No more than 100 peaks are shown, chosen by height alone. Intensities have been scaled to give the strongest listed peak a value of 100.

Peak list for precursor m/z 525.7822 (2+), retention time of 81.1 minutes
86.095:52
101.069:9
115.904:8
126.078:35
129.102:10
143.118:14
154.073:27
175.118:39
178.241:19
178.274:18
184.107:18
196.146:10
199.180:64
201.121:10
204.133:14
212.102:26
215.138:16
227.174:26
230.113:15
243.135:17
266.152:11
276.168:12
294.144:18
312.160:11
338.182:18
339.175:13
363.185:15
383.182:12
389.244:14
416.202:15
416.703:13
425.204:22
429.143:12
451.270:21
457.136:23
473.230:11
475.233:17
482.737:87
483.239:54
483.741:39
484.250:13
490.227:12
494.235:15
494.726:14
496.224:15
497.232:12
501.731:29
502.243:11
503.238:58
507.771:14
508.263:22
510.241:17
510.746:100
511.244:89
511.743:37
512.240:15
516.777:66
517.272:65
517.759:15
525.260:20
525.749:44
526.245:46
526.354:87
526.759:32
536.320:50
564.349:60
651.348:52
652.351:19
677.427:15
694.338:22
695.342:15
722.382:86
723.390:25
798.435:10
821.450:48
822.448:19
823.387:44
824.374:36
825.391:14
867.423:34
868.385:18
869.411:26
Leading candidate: QTVADFITR
Posterior probability: 0.99
Bond coverage: 7 of 8; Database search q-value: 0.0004; Residues the ladder does not order: Q1-T2
Interpreted peaks: immonium L/I at 86.095, a_1 at 101.069, y_1 at 175.118, b_2-18 at 212.102, b_2 at 230.113, y_2 at 276.168, b_3-17 at 312.160, y_3 at 389.244, precursor-18^2+ at 516.777, precursor-17^2+ at 517.272, y_4 at 536.320, y_5 at 651.348, y_5 M+1 at 652.351, y_6 at 722.382, y_6 M+1 at 723.390, y_7 at 821.450, y_7 M+1 at 822.448

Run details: The sample: organism: Saccharomyces cerevisiae. Proteolysis: trypsin. Ion dissociation was performed by HCD.